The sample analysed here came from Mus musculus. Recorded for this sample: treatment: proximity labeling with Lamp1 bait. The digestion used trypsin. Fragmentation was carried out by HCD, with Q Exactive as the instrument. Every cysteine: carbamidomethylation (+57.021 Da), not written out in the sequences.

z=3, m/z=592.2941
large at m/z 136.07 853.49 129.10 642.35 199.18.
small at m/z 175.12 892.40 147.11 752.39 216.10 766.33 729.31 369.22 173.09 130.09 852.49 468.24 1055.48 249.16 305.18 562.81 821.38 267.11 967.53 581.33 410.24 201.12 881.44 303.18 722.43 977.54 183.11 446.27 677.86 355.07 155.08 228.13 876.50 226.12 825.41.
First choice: EAGYTEFTGPPQKPPR
Confidence in the match: secure, 99%
Not ruled out: none close
Modifications: none
Chemical formula: C80H119N21O25
Theoretical neutral mass: 1773.8686 Da
Bond coverage: 9 of 15
Source protein: Protein-tyrosine kinase 2-beta (Ptk2b, Q9QVP9)
Residues: 846-861
Species: Mus musculus
Observed mass: 1773.860 Da
Assignments: {"175.12": "y1+", "369.22": "y3+", "249.16": "y4++", "722.43": "y6+", "410.24": "y7++", "876.50": "y8+", "977.54": "y9+", "562.81": "y10++", "677.86": "y12++", "173.09": "a2+", "136.07": "imm(Y)"}